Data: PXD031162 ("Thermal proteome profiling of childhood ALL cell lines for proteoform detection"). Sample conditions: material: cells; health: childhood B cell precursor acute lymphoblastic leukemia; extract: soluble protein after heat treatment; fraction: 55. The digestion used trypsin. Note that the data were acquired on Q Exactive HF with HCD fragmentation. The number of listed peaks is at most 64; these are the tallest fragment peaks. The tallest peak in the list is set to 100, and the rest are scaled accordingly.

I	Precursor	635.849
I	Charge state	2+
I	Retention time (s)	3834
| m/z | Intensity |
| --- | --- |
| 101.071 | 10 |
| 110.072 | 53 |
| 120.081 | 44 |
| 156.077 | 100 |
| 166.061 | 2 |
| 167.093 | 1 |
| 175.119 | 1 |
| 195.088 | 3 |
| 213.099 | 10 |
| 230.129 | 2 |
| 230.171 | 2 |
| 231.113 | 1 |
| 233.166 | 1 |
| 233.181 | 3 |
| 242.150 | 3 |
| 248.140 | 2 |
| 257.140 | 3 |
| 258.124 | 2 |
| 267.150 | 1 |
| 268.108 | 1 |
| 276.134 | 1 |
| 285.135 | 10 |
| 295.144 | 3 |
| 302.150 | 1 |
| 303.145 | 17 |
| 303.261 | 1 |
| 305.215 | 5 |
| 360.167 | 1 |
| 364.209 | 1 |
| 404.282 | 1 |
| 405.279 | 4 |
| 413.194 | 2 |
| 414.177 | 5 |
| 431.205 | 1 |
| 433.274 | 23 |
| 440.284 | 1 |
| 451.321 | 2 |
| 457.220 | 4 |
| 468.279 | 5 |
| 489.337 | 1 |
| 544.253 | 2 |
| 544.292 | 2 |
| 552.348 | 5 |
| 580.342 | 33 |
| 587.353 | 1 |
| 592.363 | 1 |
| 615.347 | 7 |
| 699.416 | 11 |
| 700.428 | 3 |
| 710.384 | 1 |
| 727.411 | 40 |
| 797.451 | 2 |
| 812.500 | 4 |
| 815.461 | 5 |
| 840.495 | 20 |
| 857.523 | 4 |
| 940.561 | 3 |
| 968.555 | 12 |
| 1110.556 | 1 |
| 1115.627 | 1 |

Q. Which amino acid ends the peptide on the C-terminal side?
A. The residue is histidine (H).

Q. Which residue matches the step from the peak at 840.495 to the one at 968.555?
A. The gap comes to 128.060. The residue that fits is glutamine (Q), residue mass 128.059.

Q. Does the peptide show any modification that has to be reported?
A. Yes. The peptide carries the following: a TMTpro tag on the N-terminus.

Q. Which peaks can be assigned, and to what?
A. 156.077 = y1 +H, 303.145 = y2 +F, 431.205 = y3 +Q, 544.292 = y4 +L, 433.274 = b1 +[TMTpro]-Q, 580.342 = b2 +F, 727.411 = b3 +F, 840.495 = b4 +L, 968.555 = b5 +Q, 1115.627 = b6 +F, 285.135 = y2-H2O, 413.194 = y3-H2O, 414.177 = y3-NH3, 710.384 = b3-NH3, 405.279 = a1, 552.348 = a2, 699.416 = a3, 812.500 = a4, 940.561 = a5, 242.150 = LQ internal, 248.140 = QF-CO internal, 267.150 = FF-CO internal, 276.134 = QF internal, 295.144 = FF internal, 101.071 = immonium Q, 110.072 = immonium H, 120.081 = immonium F, 305.215 = tag ion

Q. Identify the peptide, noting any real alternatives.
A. [TMTpro]-QFFLQFH
Confidence in the match: near certain